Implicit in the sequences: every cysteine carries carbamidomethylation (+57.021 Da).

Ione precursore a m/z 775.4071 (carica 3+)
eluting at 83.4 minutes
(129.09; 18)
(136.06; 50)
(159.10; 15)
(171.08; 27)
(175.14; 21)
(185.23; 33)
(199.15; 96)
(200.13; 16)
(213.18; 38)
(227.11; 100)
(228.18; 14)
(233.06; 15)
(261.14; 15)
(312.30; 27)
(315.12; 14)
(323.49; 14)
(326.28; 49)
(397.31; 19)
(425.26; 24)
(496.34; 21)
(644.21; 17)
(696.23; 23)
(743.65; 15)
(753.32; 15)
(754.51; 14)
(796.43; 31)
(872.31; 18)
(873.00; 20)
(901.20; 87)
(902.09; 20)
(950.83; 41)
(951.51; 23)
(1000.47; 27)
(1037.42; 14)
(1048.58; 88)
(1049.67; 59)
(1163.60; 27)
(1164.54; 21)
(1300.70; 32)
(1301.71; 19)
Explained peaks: y(1)+ +R 175.14, y(4)+ +YAS 496.34, y(9)+ 951.51, y(10)+ +P 1048.58, y(11)+ +D 1163.60, y(12)+ +H 1300.70, y(14)++ +SV 743.65, y(16)++ +PC 872.31, y(17)++ +G 901.20, y(18)++ +V 950.83, y(19)++ +V 1000.47, b(2)+ +LL 227.11, b(3)+ +V 326.28, b(4)+ +V 425.26, b(4)++ 213.18, y(3)-H2O+ 315.12, a(2)+ 199.15, a(4)+ 397.31, imm Y 136.06, y(11)+ 13C 1164.54, y(12)+ 13C 1301.71
ID: LLVVVGPCSVHDPAAALEYASR
Chance of being right: 0.99
Precursor error: +0.0 ppm
Cleavages seen: 12 of 21
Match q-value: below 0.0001
Protein match: Phospho-2-dehydro-3-deoxyheptonate aldolase (MSMEI_2729, I7G0N8)
Residues: 61-82
Species: Mycolicibacterium smegmatis
Stretches of unproven order: P7-C8, S9-V10, A14-E18, Y19-S21

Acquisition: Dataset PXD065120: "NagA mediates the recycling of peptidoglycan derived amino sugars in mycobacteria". The sample was prepared from Mycolicibacterium smegmatis. Recorded for this sample: material: whole cells; medium: Middlebrook 7H9; time: mid-exponential phase (OD600 0.8); genotype: wild type. Digested with trypsin. MS instrument: Orbitrap Fusion. Low-resolution MS/MS; allow 0.5 m/z on fragment masses.